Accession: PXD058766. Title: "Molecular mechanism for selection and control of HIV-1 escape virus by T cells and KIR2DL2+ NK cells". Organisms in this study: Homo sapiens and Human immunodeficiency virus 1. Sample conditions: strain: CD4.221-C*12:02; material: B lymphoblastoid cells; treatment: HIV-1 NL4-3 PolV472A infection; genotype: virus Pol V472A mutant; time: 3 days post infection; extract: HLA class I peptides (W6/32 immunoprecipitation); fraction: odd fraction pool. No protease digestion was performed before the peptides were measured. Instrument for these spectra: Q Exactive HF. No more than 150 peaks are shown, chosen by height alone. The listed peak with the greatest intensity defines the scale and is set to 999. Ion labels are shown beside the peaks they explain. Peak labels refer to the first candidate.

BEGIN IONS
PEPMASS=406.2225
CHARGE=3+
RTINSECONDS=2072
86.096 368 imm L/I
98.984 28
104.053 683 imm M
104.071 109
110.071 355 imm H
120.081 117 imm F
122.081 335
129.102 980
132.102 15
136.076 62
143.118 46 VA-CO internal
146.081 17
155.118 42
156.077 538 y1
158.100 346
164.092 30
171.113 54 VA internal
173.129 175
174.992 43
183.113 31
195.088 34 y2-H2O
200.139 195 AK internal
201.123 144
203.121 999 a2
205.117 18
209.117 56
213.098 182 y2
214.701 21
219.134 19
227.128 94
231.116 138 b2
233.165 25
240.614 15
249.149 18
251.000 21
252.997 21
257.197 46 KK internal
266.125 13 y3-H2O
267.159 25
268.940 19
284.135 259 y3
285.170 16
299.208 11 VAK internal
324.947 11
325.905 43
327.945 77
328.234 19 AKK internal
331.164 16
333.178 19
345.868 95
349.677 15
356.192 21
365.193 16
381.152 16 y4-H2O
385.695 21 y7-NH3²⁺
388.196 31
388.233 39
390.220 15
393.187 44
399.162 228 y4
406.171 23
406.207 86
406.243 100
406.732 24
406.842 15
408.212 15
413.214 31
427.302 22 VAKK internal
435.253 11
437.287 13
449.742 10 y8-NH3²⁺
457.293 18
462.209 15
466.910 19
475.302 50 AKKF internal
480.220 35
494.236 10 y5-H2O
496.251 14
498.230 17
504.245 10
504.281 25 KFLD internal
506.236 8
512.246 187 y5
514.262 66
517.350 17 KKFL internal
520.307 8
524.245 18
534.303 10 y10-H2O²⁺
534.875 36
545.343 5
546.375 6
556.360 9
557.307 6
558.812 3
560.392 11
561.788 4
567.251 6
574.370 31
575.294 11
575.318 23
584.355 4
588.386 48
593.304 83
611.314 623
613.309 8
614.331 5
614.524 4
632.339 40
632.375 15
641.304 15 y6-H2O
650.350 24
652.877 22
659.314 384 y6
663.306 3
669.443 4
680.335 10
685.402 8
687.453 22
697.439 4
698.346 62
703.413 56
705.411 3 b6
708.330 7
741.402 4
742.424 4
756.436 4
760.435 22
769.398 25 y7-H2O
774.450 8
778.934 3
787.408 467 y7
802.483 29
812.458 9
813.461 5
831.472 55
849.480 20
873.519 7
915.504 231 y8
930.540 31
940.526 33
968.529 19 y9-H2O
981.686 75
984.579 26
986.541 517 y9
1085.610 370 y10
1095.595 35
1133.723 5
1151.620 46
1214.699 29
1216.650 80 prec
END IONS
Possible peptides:
#1 MVAKKFLDAGH (99%)
Modifications: none | Precursor error: +1.9 ppm | Bonds covered: 10 of 10 | Protein: Protein disulfide-isomerase A3 (PDIA3, P30101) | Residues: 285-295 | Order taken from the database: none